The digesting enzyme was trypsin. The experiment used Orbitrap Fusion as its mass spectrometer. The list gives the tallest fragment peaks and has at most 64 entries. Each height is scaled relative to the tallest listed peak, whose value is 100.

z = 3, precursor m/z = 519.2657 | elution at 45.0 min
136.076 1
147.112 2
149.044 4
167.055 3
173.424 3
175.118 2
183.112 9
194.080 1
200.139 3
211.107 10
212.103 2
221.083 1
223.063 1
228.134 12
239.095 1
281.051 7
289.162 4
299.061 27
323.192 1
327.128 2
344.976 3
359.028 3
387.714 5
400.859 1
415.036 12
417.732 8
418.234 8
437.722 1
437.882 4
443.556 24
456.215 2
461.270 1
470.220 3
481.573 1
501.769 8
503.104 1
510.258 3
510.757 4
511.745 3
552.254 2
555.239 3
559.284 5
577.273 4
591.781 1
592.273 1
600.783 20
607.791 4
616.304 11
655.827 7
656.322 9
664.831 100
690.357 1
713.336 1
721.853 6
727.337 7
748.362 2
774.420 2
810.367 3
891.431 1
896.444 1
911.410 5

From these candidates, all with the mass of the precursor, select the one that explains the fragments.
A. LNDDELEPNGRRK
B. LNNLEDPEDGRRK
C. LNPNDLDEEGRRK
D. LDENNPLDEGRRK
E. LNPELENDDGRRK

The peptide is LNPNDLDEEGRRK (C). b and y ions matched in the spectrum: 4 for A, 4 for B, 11 for C, 4 for D and 5 for E.

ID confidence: confident
Matched peaks:
664.831: y11++
443.556: y11+++
228.134: b2
616.304: y10++
211.107: b2-NH3
656.322: y11-NH3++
501.769: y8++
655.827: y11-H2O++
721.853: y12++
559.284: y9++
387.714: y6++
911.410: b8
607.791: y10-NH3++
555.239: int. PNDLD
200.139: a2
327.128: int. PND
774.420: y6
212.103: int. NP
147.112: y1
713.336: y12-NH3++
481.573: y12+++
323.192: y5++